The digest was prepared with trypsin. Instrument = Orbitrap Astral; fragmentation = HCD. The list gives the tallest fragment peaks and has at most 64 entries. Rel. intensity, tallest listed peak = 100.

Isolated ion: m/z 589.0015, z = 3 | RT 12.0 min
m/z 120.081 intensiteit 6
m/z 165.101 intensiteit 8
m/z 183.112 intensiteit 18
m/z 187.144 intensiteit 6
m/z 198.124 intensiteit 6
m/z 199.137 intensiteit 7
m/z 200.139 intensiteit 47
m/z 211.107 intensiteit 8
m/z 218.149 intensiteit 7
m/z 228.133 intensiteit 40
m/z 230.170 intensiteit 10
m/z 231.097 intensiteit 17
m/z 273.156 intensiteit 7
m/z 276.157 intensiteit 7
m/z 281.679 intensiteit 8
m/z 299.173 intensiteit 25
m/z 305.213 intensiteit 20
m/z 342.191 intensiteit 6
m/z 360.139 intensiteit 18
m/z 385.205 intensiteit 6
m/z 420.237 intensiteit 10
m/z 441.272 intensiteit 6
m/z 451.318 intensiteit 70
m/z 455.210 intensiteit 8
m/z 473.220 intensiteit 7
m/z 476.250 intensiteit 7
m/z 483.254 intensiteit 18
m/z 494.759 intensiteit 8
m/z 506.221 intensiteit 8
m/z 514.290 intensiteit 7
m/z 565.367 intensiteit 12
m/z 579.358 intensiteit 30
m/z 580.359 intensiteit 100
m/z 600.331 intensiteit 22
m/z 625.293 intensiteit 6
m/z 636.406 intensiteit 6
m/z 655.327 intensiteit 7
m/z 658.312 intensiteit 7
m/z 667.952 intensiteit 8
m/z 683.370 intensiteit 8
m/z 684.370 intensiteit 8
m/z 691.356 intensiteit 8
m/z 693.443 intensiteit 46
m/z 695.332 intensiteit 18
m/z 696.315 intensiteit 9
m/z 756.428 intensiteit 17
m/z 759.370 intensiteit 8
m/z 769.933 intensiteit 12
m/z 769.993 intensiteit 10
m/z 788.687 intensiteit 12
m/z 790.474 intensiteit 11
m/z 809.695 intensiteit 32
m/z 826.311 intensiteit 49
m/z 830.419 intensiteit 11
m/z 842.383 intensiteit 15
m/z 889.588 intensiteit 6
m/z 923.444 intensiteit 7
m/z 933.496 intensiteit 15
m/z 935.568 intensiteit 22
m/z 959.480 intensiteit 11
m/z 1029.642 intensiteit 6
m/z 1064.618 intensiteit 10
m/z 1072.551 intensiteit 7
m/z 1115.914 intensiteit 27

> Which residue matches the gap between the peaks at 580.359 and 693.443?
The spacing of 113.084 matches leucine or isoleucine (L/I), whose residue mass is 113.084.

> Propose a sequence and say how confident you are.
NLATTVTEEILEK[TMTpro] - almost certain

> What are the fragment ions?
200.139 a2, 211.107 b2-NH3, 228.133 b2, 231.097 TE internal, 281.679 y2-H2O++, 299.173 b3, 305.213 whole tag, 360.139 TEE internal, 451.318 y1, 473.220 TEEI internal, 483.254 b5-H2O, 580.359 y2, 600.331 b6, 683.370 b7-H2O, 693.443 y3, 830.419 b8, 935.568 y5, 1064.618 y6, 1072.551 b10